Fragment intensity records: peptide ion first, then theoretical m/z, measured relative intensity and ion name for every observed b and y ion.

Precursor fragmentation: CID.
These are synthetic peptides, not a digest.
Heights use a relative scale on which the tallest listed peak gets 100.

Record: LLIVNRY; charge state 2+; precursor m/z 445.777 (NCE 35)
777.462	3.0 "y6"
709.472	5.0 "b6"
664.378	100.0 "y5"
553.371	1.0 "b5"
551.294	44.0 "y4"
452.225	17.0 "y3"
389.235	3.0 "y6++"
355.240	7.0 "b6++"
340.259	18.0 "b3"
338.182	1.0 "y2"
332.692	11.0 "y5++"
227.175	52.0 "b2"
182.081	9.0 "y1"

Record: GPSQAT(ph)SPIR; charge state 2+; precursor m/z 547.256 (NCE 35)
939.430	31.0 "y8"
919.392	8.0 "b9"
852.398	11.0 "y7"
806.308	1.0 "b8"
724.339	60.0 "y6"
709.255	8.0 "b7"
653.302	32.0 "y5"
622.223	6.0 "b6"
518.745	17.0 "y9++"
472.288	100.0 "y4"
470.218	54.0 "y8++"
441.209	28.0 "b5"
426.702	21.0 "y7++"
385.256	77.0 "y3"
370.172	37.0 "b4"
362.673	2.0 "y6++"
327.155	4.0 "y5++"
288.203	9.0 "y2"
242.114	16.0 "b3"
175.119	21.0 "y1"
155.081	1.0 "b2"

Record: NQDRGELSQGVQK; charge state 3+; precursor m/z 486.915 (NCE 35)
900.417	1.3 "b8"
813.385	9.1 "b7"
759.436	11.7 "y7"
700.301	15.6 "b6"
672.847	10.4 "y12++"
656.816	14.3 "b12++"
646.352	50.6 "y6"
608.818	100.0 "y11++"
592.786	6.5 "b11++"
571.258	2.6 "b5"
559.320	27.3 "y5"
551.304	6.5 "y10++"
543.252	7.8 "b10++"
514.237	10.4 "b4"
450.712	14.3 "b8++"
431.261	37.7 "y4"
407.196	22.1 "b7++"
380.222	18.2 "y7++"
374.240	3.9 "y3"
358.136	1.3 "b3"
350.654	13.0 "b6++"
323.680	19.5 "y6++"
280.164	3.9 "y5++"
275.171	3.9 "y2"
257.622	2.6 "b4++"
243.109	14.3 "b2"
216.134	2.6 "y4++"
147.113	2.6 "y1"

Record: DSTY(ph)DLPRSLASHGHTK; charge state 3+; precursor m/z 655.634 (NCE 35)
1299.562	1.8 "b11"
1115.441	1.8 "b9"
937.485	3.6 "y9"
909.894	27.3 "b16++"
881.917	94.6 "y15++"
859.370	16.4 "b15++"
850.453	12.7 "y8"
831.393	83.7 "y14++"
790.841	5.5 "b14++"
775.255	12.7 "b6"
762.330	5.5 "b13++"
737.369	52.8 "y7"
709.879	47.3 "y13++"
693.800	3.6 "b12++"
666.332	21.8 "y6"
662.171	5.5 "b5"
614.766	20.0 "b10++"
595.823	100.0 "y11++"
579.300	27.3 "y5"
558.224	25.5 "b9++"
547.144	16.4 "b4"
514.708	9.1 "b8++"
469.246	5.5 "y9++"
442.241	20.0 "y4"
425.730	3.6 "y8++"
385.219	3.6 "y3"
369.188	9.1 "y7++"
333.670	7.3 "y6++"
304.114	1.8 "b3"
290.154	5.5 "y5++"
248.160	5.5 "y2"
203.066	3.6 "b2"

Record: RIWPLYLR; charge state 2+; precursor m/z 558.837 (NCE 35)
960.567	96.3 "y7"
942.556	100.0 "b7"
847.482	85.2 "y6"
829.472	92.6 "b6"
666.409	74.1 "b5"
661.403	74.1 "y5"
553.325	7.4 "b4"
480.787	7.4 "y7++"
471.782	3.7 "b7++"
456.272	51.9 "b3"
451.266	14.8 "y3"
424.245	7.4 "y6++"
415.240	7.4 "b6++"
331.205	3.7 "y5++"
288.203	14.8 "y2"
277.166	11.1 "b4++"
270.192	11.1 "b2"
175.119	62.9 "y1"

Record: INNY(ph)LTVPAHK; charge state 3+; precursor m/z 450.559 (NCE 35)
1008.491	1.0 "y8"
898.407	12.0 "b7"
799.339	47.0 "b6"
765.462	7.0 "y7"
698.291	23.0 "b5"
652.378	28.0 "y6"
618.792	100.0 "y10++"
602.282	47.0 "b10++"
585.207	34.0 "b4"
561.771	93.0 "y9++"
551.330	27.0 "y5"
504.749	8.0 "y8++"
452.262	6.0 "y4"
383.235	6.0 "y7++"
355.209	12.0 "y3"
342.177	3.0 "b3"
326.692	6.0 "y6++"
284.172	21.0 "y2"
276.169	11.0 "y5++"
228.134	13.0 "b2"
226.634	66.0 "y4++"
147.113	6.0 "y1"

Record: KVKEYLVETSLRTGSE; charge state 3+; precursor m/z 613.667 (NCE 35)
1078.537	8.7 "y10"
989.567	17.4 "b8"
979.469	60.9 "y9"
860.524	43.5 "b7"
855.949	34.8 "y15++"
850.427	100.0 "y8"
846.470	82.6 "b15++"
806.415	13.0 "y14++"
802.954	43.5 "b14++"
774.443	26.1 "b13++"
761.456	34.8 "b6"
749.379	82.6 "y7"
723.919	95.7 "b12++"
662.347	69.6 "y6"
648.372	13.0 "b5"
645.869	21.7 "b11++"
596.314	34.8 "y11++"
589.327	39.1 "b10++"
549.263	60.9 "y5"
545.811	39.1 "b9++"
539.772	26.1 "y10++"
495.287	26.1 "b8++"
490.238	13.0 "y9++"
485.308	34.8 "b4"
430.766	52.2 "b7++"
425.717	17.4 "y8++"
393.162	17.4 "y4"
381.231	8.7 "b6++"
375.193	13.0 "y7++"
292.114	4.3 "y3"
235.092	13.0 "y2"
228.171	4.3 "b2"